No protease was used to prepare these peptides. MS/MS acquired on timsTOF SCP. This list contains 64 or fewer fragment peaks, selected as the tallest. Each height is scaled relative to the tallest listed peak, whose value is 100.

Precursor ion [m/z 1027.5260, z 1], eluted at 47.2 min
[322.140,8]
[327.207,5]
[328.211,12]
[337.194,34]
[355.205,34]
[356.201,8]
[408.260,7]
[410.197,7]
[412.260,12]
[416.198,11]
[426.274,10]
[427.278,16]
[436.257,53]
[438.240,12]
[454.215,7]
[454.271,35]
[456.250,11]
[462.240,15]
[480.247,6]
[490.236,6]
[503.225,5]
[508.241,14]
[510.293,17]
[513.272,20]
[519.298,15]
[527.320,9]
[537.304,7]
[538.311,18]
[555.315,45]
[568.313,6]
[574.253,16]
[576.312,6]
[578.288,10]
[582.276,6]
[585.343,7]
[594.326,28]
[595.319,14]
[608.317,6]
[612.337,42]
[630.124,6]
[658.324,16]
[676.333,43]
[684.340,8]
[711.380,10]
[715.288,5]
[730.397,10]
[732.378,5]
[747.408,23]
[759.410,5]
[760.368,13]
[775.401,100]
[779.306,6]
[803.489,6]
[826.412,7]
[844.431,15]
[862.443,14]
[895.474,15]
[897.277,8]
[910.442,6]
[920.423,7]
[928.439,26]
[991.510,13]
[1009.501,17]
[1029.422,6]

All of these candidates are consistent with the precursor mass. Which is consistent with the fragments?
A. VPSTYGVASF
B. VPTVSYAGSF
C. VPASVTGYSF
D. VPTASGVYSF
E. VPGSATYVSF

Choice C, VPASVTGYSF.

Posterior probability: 99%
Interpreted peaks:
- internal TGY, 322.14
- a4, 327.21
- b4, 355.21
- y3, 416.20
- a5, 426.27
- b5-H2O, 436.26
- b5, 454.27
- internal PASVT, 456.25
- internal PASVTG, 513.27
- a6, 527.32
- b6-H2O, 537.30
- b6, 555.32
- y5, 574.25
- b7-H2O, 594.33
- b7-H2O iso1, 595.32
- b7, 612.34
- a8, 747.41
- y7, 760.37
- b8, 775.40
- b9-H2O, 844.43
- b9, 862.44
- y9-H2O, 910.44
- y9, 928.44
- precursor-H2O, 1009.50